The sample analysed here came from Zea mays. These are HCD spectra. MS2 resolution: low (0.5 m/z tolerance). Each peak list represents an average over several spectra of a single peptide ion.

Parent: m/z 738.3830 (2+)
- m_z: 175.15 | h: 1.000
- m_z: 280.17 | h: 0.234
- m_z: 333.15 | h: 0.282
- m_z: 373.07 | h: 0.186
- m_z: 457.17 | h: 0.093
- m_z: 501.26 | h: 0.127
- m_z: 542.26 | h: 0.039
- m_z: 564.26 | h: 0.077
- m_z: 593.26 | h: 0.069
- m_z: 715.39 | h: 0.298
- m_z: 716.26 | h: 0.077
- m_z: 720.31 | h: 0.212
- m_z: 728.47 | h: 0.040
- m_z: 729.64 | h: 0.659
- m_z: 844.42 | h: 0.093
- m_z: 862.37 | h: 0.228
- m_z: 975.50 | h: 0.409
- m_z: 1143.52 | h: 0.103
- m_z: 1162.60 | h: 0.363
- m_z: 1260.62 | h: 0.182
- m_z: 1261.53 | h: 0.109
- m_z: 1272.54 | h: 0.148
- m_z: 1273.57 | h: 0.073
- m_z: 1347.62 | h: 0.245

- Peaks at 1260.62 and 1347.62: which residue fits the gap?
  The spacing of 87.00 matches serine (S), whose residue mass is 87.03.

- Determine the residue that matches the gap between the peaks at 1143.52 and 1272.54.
  Gap 129.02: glutamate (E), residue mass 129.04.

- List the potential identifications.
  KSVGELTEADLEGK
Chance of being right: 99%

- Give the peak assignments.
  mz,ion
333.15,y3
501.26,b5
715.39,b7
716.26,b7 13C
729.64,parent-H2O^2+
844.42,b8
862.37,y8
975.50,y9
1143.52,b11
1260.62,y12
1261.53,y12 13C
1272.54,b12
1273.57,b12 13C
1347.62,y13

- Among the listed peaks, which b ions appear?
  b5, b7, b8, b11 and b12.